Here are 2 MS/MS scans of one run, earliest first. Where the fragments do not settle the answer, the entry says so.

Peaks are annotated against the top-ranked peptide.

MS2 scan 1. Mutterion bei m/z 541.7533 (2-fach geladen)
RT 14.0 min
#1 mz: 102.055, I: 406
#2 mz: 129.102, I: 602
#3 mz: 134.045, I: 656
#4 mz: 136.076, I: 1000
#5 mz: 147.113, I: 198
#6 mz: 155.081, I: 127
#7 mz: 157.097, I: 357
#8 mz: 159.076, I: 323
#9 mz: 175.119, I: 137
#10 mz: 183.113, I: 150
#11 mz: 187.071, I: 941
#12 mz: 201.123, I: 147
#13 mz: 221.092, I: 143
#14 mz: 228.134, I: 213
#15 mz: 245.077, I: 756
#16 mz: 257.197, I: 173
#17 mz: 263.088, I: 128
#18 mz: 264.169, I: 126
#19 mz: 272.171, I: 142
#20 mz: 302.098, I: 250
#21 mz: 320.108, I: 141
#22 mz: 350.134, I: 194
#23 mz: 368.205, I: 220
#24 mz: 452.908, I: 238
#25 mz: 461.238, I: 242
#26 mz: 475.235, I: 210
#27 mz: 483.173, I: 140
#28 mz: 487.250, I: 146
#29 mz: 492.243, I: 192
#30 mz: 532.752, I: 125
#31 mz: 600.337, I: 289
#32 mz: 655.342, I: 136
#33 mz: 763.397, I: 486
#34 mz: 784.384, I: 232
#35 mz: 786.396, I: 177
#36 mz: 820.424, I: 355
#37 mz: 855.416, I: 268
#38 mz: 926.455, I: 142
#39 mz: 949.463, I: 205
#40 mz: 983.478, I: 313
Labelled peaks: no ion series assigned
Possible sequences: unassigned

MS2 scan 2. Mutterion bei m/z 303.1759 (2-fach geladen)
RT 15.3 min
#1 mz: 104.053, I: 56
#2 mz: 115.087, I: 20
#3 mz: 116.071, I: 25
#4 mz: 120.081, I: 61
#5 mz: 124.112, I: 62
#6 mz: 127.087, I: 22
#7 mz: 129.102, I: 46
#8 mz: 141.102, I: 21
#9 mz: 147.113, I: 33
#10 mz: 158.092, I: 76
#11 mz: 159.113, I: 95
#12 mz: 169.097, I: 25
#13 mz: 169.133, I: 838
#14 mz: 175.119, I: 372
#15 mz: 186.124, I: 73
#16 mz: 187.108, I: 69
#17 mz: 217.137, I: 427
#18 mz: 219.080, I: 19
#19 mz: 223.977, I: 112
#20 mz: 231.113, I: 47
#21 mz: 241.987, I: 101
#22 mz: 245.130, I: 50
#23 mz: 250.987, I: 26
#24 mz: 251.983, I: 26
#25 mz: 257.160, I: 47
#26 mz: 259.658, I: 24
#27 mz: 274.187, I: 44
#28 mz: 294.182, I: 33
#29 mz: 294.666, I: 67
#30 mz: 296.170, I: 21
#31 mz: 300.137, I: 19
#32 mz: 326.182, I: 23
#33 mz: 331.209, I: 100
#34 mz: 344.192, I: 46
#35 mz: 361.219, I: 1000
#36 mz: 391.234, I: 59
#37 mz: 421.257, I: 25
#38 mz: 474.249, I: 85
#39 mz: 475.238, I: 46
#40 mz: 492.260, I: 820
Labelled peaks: no ion series assigned
Possible sequences: no reliable match

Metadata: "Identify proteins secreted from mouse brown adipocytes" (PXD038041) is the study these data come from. The material is from Mus musculus. Serum-free conditioned medium (24 h) concentrated with 3-kDa filter; 10 µg SDS-PAGE, <40 kDa region cut into ten bands, in-gel trypsin digestion; nanoLC-MS/MS on Q Exactive, data-dependent top-15. The sample: strain: immortalized brown preadipocytes; material: conditioned medium of differentiated brown adipocytes; medium: serum-free medium, 24 h; extract: 3-kDa concentrated secreted proteins, in-gel tryptic digest. The protease here was trypsin. Acquisition was done on Q Exactive.